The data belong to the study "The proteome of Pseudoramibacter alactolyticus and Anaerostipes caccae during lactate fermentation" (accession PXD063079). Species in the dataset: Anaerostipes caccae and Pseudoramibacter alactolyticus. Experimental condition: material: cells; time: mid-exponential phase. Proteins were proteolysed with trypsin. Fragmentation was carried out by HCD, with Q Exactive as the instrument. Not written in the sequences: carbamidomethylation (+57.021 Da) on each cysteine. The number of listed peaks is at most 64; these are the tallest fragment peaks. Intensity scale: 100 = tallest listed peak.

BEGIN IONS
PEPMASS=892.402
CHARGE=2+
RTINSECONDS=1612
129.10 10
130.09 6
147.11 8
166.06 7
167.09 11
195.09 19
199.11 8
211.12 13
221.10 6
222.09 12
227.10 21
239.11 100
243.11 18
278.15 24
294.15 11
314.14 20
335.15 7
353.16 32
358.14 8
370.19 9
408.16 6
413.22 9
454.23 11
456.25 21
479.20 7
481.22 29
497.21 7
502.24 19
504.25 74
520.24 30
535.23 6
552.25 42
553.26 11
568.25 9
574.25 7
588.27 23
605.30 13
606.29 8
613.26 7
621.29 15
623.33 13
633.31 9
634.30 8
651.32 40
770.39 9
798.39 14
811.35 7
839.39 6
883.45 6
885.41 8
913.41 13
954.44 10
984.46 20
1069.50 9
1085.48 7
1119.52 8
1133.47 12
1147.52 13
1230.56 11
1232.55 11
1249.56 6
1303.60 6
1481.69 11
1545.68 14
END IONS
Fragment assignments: -
Candidate: unidentified
Neutral mass: 1782.789 Da